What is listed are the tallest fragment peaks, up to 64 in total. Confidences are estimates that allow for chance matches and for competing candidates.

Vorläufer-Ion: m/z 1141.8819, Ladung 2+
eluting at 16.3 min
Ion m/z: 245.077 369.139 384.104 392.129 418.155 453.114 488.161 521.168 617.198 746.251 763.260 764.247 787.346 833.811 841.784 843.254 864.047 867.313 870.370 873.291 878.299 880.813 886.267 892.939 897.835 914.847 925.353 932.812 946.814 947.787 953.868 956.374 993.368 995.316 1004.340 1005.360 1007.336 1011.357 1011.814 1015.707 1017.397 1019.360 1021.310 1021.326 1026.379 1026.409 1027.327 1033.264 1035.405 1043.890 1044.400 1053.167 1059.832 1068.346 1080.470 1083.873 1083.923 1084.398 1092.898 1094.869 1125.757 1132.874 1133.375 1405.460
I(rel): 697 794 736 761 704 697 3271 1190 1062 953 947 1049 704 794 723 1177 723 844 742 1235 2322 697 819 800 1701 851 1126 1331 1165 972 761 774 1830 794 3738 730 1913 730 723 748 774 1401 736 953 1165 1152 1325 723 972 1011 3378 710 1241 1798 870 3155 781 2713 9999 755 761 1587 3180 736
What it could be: {"LEGDRS[Phospho]EGS[Phospho]GQENENEDEE": "90%"}
Matched intensity: 45%
Protein: DDB1- and CUL4-associated factor 6 (DCAF6, Q58WW2)
Protein positions: 842-860
Protein's organism: Homo sapiens
Observed mass: 2281.749 Da
Order taken from the database: L1-E7, G8-Q11, E14-N15, D17-E18
Annotation:
- internal ED, 245.077
- y3, 392.129
- internal ENED, 488.161
- y4, 521.168
- y5-18, 617.198
- y6-18, 746.251
- y6, 764.247
- b7, 867.313
- b15-17^2, 873.291
- y7, 878.299
- b9-98, 993.368
- b17-17^2, 995.316
- y8, 1007.336
- y17-18^2, 1011.814
- b18-98^2, 1019.360
- b18-17^2, 1059.832
- b18^2, 1068.346
- precursor-98^2, 1092.898
- precursor-18^2, 1132.874
- precursor-17^2, 1133.375
- b12, 1405.460

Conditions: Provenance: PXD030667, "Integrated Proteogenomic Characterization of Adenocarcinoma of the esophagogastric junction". Sample species: Homo sapiens. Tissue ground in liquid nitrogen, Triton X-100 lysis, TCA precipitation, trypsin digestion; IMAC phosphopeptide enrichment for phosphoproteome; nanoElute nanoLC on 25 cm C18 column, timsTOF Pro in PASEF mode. Digested with trypsin.